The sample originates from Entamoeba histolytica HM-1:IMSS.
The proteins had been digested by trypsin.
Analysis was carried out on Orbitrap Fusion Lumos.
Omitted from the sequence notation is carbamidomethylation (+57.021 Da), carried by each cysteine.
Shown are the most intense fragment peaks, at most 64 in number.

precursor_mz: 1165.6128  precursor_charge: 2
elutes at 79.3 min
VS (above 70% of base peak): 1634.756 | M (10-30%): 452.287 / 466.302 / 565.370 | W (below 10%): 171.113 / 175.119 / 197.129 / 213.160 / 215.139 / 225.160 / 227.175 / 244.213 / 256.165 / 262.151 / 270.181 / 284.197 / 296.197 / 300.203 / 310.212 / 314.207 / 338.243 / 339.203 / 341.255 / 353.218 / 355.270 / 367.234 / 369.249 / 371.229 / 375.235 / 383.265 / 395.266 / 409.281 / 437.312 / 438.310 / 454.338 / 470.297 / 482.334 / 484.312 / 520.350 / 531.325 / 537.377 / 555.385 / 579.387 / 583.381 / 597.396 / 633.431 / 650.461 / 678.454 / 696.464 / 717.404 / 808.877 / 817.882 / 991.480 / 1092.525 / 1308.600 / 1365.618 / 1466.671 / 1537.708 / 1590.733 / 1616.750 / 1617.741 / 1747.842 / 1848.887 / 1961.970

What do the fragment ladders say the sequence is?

A precursor at m/z 1165.6128 with charge 2+ means a neutral mass of 2329.211 Da.

y ions: C-terminus first, starting mass water plus a proton (19.018):
y1 175.119: +156.101 = R
y2 262.151: +87.032 = S
y3 375.235: +113.084 = L/I
y ion 531.325: +156.090 = tentatively R, or G + V, order unknown
y ion 717.404: +186.079 = W
y ion 991.480: +274.076 = tentatively C(+57.02) + N, order unknown
y ion 1092.525: +101.045 = T
y ion 1308.600: +216.075 = tentatively D + T, or E + S, order unknown
y ion 1365.618: +57.018 = G
y ion 1466.671: +101.053 = T
y ion 1537.708: +71.037 = A
y ion 1634.756: +97.048 = P
y ion 1747.842: +113.086 = L/I
y ion 1848.887: +101.045 = T
y ion 1961.970: +113.083 = L/I
Final y -> MH+: 368.25 = a gap, left open

The b series goes from the N-terminus, and its starting value is a proton (1.007):
b2 171.113: +170.106 = tentatively A + V, or G + L/I, order unknown
b3 270.181: +99.068 = V
b4 369.249: +99.068 = V
b5 482.334: +113.085 = L/I
b6 583.381: +101.047 = T
b7 696.464: +113.083 = L/I

Together the steps give [170.106 Da]VVLTLPATG[216.075 Da]T[274.076 Da]W[156.090 Da]LSR, with each open stretch written as its mass. L is written for L/I.

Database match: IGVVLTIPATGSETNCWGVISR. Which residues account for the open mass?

- IG: calculated 170.106, observed 170.106
- SE: calculated 216.075, observed 216.075
- NC(cam): calculated 274.074, observed 274.076
- GV: calculated 156.090, observed 156.090
Calculated mass 2329.210 Da; observed 2329.211 Da.

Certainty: confident
Fragment ions:
- b_2, 171.113
- y_1, 175.119
- LT-H2O internal, 197.129
- VL internal, 213.160
- LT internal, 215.139
- GVV internal, 256.165
- y_2, 262.151
- b_3, 270.181
- VLT-H2O internal, 296.197
- VLT internal, 314.207
- a_4, 341.255
- b_4, 369.249
- y_3, 375.235
- a_5, 454.338
- b_5, 482.334
- y_5, 531.325
- a_6, 555.385
- b_6-H2O, 565.370
- b_6, 583.381
- b_7-H2O, 678.454
- b_7, 696.464
- y_6, 717.404
- y_15-H2O(2+), 808.877
- y_15(2+), 817.882
- y_8, 991.480
- y_9, 1092.525
- y_11, 1308.600
- y_12, 1365.618
- y_13, 1466.671
- y_14, 1537.708
- y_15-H2O, 1616.750
- y_15-NH3, 1617.741
- y_15, 1634.756
- y_16, 1747.842
- y_17, 1848.887
- y_18, 1961.970